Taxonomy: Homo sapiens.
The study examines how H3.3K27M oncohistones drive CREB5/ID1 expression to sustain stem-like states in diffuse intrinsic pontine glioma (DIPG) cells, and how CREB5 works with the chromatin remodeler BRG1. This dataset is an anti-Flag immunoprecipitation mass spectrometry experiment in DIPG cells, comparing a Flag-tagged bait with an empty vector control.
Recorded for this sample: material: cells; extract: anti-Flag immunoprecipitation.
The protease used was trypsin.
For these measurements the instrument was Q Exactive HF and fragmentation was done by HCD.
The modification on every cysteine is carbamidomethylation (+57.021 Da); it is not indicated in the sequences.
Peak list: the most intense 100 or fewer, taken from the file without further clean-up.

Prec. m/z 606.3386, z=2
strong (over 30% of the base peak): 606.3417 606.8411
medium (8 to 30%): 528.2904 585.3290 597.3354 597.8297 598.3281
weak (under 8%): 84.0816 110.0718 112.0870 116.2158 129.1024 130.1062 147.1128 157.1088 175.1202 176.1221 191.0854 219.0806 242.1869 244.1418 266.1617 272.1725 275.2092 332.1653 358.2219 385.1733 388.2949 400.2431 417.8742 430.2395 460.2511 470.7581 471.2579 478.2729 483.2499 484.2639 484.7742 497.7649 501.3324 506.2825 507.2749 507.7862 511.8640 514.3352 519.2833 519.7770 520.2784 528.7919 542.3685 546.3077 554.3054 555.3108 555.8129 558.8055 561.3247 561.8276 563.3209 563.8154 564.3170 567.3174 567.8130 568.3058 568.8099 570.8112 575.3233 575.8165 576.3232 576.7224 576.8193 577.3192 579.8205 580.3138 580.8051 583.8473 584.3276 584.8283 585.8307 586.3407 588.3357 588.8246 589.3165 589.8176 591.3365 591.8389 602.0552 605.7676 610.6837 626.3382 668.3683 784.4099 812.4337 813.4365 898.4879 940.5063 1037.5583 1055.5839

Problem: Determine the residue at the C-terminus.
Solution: Arginine (R).

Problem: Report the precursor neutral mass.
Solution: Subtract 1.00728 from the m/z and multiply the result by 2: 1210.663 Da.

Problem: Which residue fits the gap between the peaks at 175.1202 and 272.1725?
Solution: The match is proline (P): gap 97.0523, residue mass 97.0528.

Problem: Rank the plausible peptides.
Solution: RSRPETGRPR
Match confidence: 99%

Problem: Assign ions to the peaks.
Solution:
112.0870	imm R-NH3
157.1088	y1-H2O
175.1202	y1
176.1221	y1 isotope
244.1418	b2
272.1725	y2
385.1733	internal PETG
400.2431	b3
470.7581	b8 2+
471.2579	b8 2+ isotope
484.7742	y8 2+
519.2833	b9 2+
519.7770	y9-NH3 2+
520.2784	y9-NH3 2+ isotope
528.2904	y9 2+
528.7919	y9 2+ isotope
586.3407	y5
597.3354	prec-H2O 2+
597.8297	prec-NH3 2+
598.3281	prec-NH3 2+ isotope
606.3417	prec 2+
606.8411	prec 2+ isotope
626.3382	b5
784.4099	b7
812.4337	y7
813.4365	y7 isotope
940.5063	b8
1037.5583	b9
1055.5839	y9

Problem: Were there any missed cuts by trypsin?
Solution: 1 (after R1).

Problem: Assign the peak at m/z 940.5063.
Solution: The ion b8 gives the peak at m/z 940.5063; it corresponds to the first 8 residues (RSRPETGR), charge 1+.

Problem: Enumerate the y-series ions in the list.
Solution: y1, y2, y5, y7, y8 and y9.

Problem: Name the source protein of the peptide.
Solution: Putative ribosomal protein eS10-like (RPS10P5, Q9NQ39), residues 107 to 116 (other genes whose proteins hold it: 1).